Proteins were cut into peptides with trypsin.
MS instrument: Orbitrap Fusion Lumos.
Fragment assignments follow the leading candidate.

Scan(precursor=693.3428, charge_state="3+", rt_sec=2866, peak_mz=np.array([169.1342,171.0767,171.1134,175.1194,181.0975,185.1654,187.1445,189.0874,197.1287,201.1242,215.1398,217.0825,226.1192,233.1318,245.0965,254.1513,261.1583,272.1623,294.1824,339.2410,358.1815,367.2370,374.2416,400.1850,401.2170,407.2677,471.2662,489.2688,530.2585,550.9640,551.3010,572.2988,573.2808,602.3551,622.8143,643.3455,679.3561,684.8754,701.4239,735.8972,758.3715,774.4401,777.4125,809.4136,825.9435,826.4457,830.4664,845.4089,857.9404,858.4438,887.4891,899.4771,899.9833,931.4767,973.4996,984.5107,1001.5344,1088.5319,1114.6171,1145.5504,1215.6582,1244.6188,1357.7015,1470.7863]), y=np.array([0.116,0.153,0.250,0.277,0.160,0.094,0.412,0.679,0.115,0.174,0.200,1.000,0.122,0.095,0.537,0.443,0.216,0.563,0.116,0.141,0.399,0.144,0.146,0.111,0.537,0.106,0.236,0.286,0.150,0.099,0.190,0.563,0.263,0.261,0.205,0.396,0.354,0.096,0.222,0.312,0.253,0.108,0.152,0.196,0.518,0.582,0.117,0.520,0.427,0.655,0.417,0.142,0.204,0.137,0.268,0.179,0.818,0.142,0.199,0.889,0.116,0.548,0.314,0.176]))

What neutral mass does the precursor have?
In daltons, 2077.007, from (m/z − 1.00728) × 3.

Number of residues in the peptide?
A total of 18 residues.

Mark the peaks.
175.12 (y1 +R) | 401.22 (y3 +PE) | 530.26 (y4 +E) | 643.35 (y5 +L) | 758.37 (y6 +D) | 845.41 (y7 +S) | 973.50 (y8 +K) | 1088.53 (y9 +N(deam)) | 1145.55 (y10 +G) | 573.28 (y10^2) | 1244.62 (y11 +V) | 622.81 (y11^2) | 1357.70 (y12 +L) | 679.36 (y12^2) | 1470.79 (y13 +I) | 735.90 (y13^2) | 809.41 (y14^2 +M(ox)) | 857.94 (y15^2 +P) | 572.30 (y15^3) | 931.48 (y16^2 +F) | 217.08 (b2 +SE) | 777.41 (y14-CH4SO^2) | 825.94 (y15-CH4SO^2) | 899.48 (y16-CH4SO^2) | 189.09 (a2) | 245.10 (int(PM(ox))) | 358.18 (int(PM(ox)I)) | 471.27 (int(PM(ox)IL)) | 826.45 (y15-CH4SO^2+i) | 858.44 (y15^2+i) | 899.98 (y16-CH4SO^2+i)

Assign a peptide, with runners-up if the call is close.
{"SEFPM(ox)ILVGN(deam)KSDLEPER": "almost certain"}